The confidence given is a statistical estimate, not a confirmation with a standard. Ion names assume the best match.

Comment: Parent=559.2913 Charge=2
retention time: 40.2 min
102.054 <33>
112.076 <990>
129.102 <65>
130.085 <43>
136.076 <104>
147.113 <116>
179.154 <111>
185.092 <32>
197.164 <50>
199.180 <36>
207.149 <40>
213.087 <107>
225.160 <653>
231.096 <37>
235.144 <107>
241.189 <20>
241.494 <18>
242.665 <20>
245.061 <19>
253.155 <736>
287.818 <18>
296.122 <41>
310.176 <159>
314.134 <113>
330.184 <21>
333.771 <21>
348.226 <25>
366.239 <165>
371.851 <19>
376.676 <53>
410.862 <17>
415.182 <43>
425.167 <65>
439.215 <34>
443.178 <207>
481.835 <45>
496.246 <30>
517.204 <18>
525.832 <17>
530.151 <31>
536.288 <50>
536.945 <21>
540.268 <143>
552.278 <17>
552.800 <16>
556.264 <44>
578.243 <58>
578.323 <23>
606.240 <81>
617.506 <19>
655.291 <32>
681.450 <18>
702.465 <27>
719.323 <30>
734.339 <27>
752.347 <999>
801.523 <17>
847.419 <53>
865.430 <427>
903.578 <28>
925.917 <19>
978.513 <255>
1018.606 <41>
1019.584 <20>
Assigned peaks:
- imm E, 102.054
- a1+, 112.076
- y1-H2O+, 129.102
- y1-NH3+, 130.085
- imm Y, 136.076
- y1+, 147.113
- int(PD-CO), 185.092
- int(PD), 213.087
- a2+, 225.160
- int(TE), 231.096
- b2-H2O+, 235.144
- b2+, 253.155
- int(PDT-H2O), 296.122
- y2+, 310.176
- int(PDT), 314.134
- b3-H2O+, 348.226
- b3+, 366.239
- y6++, 376.676
- y3+, 439.215
- int(PDTE), 443.178
- y4+, 540.268
- b5+, 578.323
- int(PDTEY), 606.240
- y5+, 655.291
- y6-H2O+, 734.339
- y6+, 752.347
- y7-H2O+, 847.419
- y7+, 865.430
- y8+, 978.513
Best hit: [+42.0106]-PLLPDTEYK, very strong, 99%
Mods: acetylation on the N-terminus; Molecular formula: C52H80N10O17; Backbone bonds with an ion: 8 of 8; Residues whose order the peaks leave open: none

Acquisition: The biological source of the sample is Homo sapiens. The protease here was trypsin. Tandem mass spectra were obtained by HCD.